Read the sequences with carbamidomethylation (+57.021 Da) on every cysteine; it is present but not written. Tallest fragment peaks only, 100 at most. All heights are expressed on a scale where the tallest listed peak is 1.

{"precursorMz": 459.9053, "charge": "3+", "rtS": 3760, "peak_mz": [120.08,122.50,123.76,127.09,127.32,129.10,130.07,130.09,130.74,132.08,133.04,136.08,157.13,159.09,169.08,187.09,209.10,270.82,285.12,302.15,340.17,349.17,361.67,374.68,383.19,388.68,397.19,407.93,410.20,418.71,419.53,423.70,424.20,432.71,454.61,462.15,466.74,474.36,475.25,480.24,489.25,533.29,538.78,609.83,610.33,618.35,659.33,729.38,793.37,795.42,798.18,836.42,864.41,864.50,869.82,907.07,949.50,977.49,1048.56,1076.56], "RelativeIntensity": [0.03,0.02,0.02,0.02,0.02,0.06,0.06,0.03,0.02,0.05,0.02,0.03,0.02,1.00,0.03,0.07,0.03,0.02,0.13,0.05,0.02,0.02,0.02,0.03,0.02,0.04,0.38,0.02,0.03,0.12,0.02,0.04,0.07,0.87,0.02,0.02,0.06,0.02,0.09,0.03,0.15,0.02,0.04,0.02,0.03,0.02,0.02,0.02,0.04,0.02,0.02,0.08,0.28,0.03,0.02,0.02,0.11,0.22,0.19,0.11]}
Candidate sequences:
#1 AHRGQENALVWP - confident, 99%
Theoretical neutral mass: 1376.6949 Da | Bonds covered: 6 of 11 | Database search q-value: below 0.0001 | From protein: Zinc finger protein 91-like (LOC113507241, A0A7E5X0B4) | Protein positions: 1412-1423 | Taxon: Trichoplusia ni | Neutral mass: 1376.694 Da | Order not fixed by the main ion series: A1-H2, R3-E6, W11-P12
Assigned peaks:
159.09: imm W
209.10: b(2)
302.15: y(2)
340.17: b(6)^2
388.68: b(7)-NH3^2
397.19: b(7)^2
423.70: b(8)-H2O^2
424.20: b(8)-NH3^2
432.71: b(8)^2
480.24: b(9)-H2O^2
489.25: b(9)^2
538.78: b(10)^2
793.37: b(7)
836.42: a(8)
864.41: b(8)
949.50: a(9)
977.49: b(9)
1048.56: a(10)
1076.56: b(10)

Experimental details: The origin of the sample is Trichoplusia ni. Recorded for this sample: strain: High Five cells; material: purified recombinant human UBR4/KCMF1/CALM1 complex with copurified insect proteins; extract: HisTrap affinity and size-exclusion purification. enzyme=trypsin. The measurements used Orbitrap Exploris 480 as the mass spectrometer and HCD for fragmentation.